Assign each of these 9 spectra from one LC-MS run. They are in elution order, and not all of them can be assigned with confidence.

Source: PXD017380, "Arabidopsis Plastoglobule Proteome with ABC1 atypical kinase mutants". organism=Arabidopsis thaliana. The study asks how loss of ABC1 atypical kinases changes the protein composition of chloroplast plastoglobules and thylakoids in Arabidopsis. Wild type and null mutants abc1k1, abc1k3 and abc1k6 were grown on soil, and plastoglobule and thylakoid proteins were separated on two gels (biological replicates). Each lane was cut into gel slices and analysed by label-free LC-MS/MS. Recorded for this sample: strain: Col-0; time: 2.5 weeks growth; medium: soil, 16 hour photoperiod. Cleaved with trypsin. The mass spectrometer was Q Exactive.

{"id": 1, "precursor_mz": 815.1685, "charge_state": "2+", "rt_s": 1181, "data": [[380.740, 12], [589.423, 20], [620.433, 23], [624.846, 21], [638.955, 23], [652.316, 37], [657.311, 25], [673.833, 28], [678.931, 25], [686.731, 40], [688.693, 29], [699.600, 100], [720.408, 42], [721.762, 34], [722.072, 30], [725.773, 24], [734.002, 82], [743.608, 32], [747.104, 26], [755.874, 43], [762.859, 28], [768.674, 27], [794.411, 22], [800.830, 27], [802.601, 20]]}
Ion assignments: no assignments
Top candidate: no reliable match

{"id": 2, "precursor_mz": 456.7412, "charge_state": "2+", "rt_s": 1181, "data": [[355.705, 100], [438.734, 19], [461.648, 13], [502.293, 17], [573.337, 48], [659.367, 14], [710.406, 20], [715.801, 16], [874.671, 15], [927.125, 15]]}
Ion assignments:
mz,ion
355.71,y6^2
573.34,y5
710.41,y6
502.29,y4
Top candidate: AMHAVIDR
Probability correct: 75%

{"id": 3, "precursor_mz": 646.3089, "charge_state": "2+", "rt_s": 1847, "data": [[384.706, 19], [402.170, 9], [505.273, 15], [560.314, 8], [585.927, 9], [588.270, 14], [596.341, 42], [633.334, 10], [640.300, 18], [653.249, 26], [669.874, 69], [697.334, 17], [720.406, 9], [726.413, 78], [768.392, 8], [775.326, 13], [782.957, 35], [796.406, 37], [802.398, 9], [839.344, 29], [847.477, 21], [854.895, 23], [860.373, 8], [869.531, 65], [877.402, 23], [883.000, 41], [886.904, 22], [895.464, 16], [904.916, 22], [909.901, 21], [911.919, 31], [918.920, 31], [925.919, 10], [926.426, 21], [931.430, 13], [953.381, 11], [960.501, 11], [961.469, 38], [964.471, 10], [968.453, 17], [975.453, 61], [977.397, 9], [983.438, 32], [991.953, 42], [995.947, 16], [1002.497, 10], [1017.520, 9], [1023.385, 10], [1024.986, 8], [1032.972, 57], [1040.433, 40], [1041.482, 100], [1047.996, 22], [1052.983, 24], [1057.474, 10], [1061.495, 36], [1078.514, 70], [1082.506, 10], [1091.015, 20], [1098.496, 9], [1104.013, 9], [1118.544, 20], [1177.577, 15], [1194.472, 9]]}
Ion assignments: no assignments
Top candidate: no reliable match

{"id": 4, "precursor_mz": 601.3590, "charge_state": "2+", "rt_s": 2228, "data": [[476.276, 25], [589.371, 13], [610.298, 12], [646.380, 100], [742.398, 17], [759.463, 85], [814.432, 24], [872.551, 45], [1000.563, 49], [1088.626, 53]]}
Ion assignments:
mz,ion
646.38,y6
759.46,y7
1088.63,y10
872.55,y8
476.28,y4
Top candidate: LSELLGIEVTK
Probability correct: 90%

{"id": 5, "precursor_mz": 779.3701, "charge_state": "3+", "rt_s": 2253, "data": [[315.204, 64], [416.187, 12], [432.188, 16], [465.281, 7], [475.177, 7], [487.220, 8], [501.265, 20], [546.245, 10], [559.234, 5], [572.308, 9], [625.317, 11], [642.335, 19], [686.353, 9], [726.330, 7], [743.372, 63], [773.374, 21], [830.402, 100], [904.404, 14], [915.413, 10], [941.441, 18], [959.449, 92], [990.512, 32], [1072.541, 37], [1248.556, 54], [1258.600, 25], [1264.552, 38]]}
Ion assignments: no assignments
Top candidate: no reliable match
Seems to contain ions of: M[Oxidation]GINPIM[Oxidation]MSAGELESGNAGEPAK (3+), giving y3 315.20, b4 432.19, y5 501.27, y8 743.37, y9 830.40, y10 959.45

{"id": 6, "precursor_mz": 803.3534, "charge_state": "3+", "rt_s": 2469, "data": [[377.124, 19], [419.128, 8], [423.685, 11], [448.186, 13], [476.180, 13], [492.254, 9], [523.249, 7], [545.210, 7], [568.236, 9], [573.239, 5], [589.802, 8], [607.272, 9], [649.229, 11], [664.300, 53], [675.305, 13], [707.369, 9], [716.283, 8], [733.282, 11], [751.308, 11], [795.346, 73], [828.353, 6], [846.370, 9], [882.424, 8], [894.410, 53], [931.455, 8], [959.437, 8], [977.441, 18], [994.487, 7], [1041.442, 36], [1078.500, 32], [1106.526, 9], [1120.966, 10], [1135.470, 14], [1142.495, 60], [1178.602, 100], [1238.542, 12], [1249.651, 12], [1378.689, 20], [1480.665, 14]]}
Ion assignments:
mz,ion
795.35,y7
1142.50,y10
664.30,y6
894.41,y8
1041.44,y9
1078.50,y10-CH4SO
977.44,y9-CH4SO
1135.47,b11-H2O
1480.67,y14-CH4SO
1238.54,y11-NH3
733.28,b7-H2O
607.27,y5
846.37,b8-H2O
492.25,y4
419.13,internal MGDD
Top candidate: C[Carbamidomethyl]SDVSTTIDSSLTM[Oxidation]VMGDDMVK
Probability correct: 90%

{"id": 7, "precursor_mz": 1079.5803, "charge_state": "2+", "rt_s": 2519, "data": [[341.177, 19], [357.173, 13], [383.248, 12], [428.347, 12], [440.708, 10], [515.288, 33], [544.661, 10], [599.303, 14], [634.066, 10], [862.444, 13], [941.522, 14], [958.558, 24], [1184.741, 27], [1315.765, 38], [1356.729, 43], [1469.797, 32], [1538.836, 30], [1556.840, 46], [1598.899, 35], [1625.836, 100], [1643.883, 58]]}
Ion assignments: no assignments
Top candidate: no peptide assigned

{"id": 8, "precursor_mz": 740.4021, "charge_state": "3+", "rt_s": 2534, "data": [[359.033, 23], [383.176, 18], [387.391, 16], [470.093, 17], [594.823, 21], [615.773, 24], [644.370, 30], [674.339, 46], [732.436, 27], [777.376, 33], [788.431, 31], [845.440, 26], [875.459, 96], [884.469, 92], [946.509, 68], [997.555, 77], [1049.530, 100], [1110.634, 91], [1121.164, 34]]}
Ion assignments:
mz,ion
875.46,y9
884.47,b8
1110.63,b10
997.56,b9
946.51,y10
674.34,b6
788.43,y8
644.37,y6
845.44,b17^2
Top candidate: [Gln->pyro-Glu]-QTHPNLPLILYASGSGGLLER
Probability correct: 90%

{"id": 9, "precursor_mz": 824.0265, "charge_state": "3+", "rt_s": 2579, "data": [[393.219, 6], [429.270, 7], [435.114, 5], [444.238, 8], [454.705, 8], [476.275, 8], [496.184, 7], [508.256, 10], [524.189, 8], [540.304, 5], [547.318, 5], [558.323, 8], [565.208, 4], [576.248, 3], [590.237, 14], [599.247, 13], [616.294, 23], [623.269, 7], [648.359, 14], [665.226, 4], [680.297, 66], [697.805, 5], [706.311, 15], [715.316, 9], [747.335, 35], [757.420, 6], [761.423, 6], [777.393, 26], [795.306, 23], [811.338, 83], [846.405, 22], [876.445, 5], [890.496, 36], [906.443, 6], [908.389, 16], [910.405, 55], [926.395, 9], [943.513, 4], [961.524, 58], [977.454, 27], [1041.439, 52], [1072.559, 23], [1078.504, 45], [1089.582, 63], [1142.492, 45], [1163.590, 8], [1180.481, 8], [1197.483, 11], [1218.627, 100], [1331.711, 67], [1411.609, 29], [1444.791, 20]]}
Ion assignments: no assignments
Top candidate: unknown
Seems to contain ions of: TTLLEQALETAVTEK (2+), giving b4 429.27, y4 476.28, y6 648.36, y7 777.39, y9 961.52, y10 1089.58, y11 1218.63, y12 1331.71, y13 1444.79